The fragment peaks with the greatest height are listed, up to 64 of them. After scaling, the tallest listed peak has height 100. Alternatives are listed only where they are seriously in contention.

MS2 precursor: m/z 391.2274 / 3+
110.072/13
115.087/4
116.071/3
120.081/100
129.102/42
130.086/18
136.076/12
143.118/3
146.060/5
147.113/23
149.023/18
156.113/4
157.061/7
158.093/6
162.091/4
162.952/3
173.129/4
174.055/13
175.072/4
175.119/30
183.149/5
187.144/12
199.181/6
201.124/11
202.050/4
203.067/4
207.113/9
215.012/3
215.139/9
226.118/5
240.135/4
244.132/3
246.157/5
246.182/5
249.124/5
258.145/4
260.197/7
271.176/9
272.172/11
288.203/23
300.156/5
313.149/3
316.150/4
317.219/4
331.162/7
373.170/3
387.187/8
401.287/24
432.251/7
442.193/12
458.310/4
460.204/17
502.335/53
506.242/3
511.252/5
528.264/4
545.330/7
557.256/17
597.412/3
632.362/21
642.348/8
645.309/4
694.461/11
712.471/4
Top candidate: SDKEPLTLLR
Confidence: almost certain
Other contenders: none close
Modified residues: none
Precursor mass error: -0.4 ppm
What each peak is:
158.093  y1-NH3
175.072  a2
175.119  y1
203.067  b2
271.176  y2-NH3
288.203  y2
313.149  b3-H2O
331.162  b3
373.170  int(DKE)
401.287  y3
442.193  b4-H2O
460.204  b4
502.335  y4
557.256  b5
597.412  y5-H2O
694.461  y6-H2O
712.471  y6

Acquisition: Species listed for the study: Spodoptera frugiperda and Trichoplusia ni. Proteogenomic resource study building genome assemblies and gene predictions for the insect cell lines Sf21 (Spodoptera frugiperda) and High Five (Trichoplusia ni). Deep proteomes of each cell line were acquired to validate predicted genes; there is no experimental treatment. Sample conditions: strain: Sf21; material: cells; extract: tryptic peptides, high pH reversed-phase prefractionated; method: MaxQuant Andromeda peak list, HCD FTMS. Digest: trypsin. Peaks come from MaxQuant's processed lists, in which most multiply charged fragments are given as 1+.